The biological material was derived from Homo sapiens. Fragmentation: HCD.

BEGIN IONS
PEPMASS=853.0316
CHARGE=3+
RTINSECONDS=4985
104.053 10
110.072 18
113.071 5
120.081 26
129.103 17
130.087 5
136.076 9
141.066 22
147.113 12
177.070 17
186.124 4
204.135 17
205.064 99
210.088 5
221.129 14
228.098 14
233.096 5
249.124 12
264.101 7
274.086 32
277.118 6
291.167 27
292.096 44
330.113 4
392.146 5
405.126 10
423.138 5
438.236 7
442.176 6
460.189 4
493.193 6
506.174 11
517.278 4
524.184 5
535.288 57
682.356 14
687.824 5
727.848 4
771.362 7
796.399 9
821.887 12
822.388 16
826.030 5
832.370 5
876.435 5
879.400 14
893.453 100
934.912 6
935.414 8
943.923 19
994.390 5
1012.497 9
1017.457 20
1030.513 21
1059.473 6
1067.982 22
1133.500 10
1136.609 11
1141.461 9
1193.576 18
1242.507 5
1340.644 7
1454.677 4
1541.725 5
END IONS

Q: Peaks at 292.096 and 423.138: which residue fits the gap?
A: Measured gap 131.042 versus residue mass 131.040: a match to methionine (M).

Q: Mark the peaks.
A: 147.113 y1 +K | 204.135 y2 +G | 291.167 y3 +S | 438.236 y4 +F | 535.288 y5 +P | 682.356 y6 +F | 796.399 y7 +N | 893.453 y8 +P | 1030.513 y9 +H | 1193.576 y10 +Y | 1340.644 y11 +F | 1454.677 y12 +N | 727.848 y12++ | 1541.725 y13 +S | 771.362 y13++ | 821.887 y14++ +T | 879.400 y15++ +D | 943.923 y16++ +E | 1017.457 y17++ +F | 1067.982 y18++ +T | 1133.500 y19++ +M | 205.064 b2 +M(+15.99)G | 292.096 b3 +S | 423.138 b4 +M | 524.184 b5 +T | 129.103 y1-H2O | 130.087 y1-NH3 | 186.124 y2-H2O | 517.278 y5-H2O | 1012.497 y9-H2O | 934.912 y16-H2O++ | 935.414 y16-NH3++ | 1059.473 y18-NH3++ | 141.066 b2-CH4SO | 228.098 b3-CH4SO | 274.086 b3-H2O | 405.126 b4-H2O | 460.189 b5-CH4SO | 506.174 b5-H2O | 177.070 a2 | 264.101 a3 | 221.129 TF-CO internal | 233.096 MT internal | 249.124 TF internal | 277.118 FE internal | 392.146 FED internal | 493.193 TFED internal | 104.053 imm(M) | 110.072 imm(H) | 120.081 imm(F) | 136.076 imm(Y) | 822.388 y14++ isotope

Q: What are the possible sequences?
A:
#1 M(+15.99)GSMTFEDTSNFYHPNFPFSGK - very strong